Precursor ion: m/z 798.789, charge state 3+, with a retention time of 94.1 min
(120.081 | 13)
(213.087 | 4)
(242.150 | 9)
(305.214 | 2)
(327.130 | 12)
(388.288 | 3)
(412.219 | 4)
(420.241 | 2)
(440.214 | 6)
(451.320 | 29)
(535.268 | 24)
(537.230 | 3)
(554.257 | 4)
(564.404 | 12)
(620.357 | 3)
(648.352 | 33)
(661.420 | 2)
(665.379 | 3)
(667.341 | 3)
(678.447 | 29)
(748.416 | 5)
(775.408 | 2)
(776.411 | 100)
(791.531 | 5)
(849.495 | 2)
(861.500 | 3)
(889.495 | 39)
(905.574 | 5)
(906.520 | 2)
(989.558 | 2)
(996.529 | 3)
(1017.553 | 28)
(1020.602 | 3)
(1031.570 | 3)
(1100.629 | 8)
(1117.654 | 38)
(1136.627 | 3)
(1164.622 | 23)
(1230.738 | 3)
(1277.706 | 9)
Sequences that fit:
1) (tmtpro)-DDIQIQFLPDNINIK(tmtpro) (99%)
Calculated monoisotopic mass: 2393.3452 Da; From protein: NudC domain-containing protein 1 (Nudcd1, A0A9K3Y8F7); Precursor neutral mass: 2393.345 Da
Marked peaks: {"y1": 451.320, "y2": 564.404, "y3": 678.447, "y4": 791.531, "y5": 905.574, "y6": 1020.602, "y7": 1117.654, "y8": 1230.738, "b1": 420.241, "b2": 535.268, "b3": 648.352, "b4": 776.411, "b5": 889.495, "b6": 1017.553, "b7": 1164.622, "b8": 1277.706, "y3-NH3": 661.420, "y7-NH3": 1100.629, "a3": 620.357, "a4": 748.416, "a5": 861.500, "a6": 989.558, "a7": 1136.627, "int PD": 213.087, "int IQ": 242.150, "int PDN": 327.130, "int LPDN": 440.214, "int PDNIN": 554.257, "int PDNINI": 667.341, "immonium F": 120.081, "intact tag": 305.214}

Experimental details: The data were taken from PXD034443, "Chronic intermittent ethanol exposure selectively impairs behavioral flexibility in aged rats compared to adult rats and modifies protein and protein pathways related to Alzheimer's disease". The sample under study is from Rattus norvegicus. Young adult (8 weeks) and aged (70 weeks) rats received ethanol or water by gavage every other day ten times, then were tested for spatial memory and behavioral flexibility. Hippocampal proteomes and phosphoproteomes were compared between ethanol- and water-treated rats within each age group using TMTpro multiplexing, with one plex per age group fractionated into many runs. Conditions of this sample: material: hippocampus; time: aged (70 weeks old at start); tmt mix: ethanol gavage and water gavage rats; fraction: 3. Enzymatic digestion was performed using trypsin. The instrument was Q Exactive HF.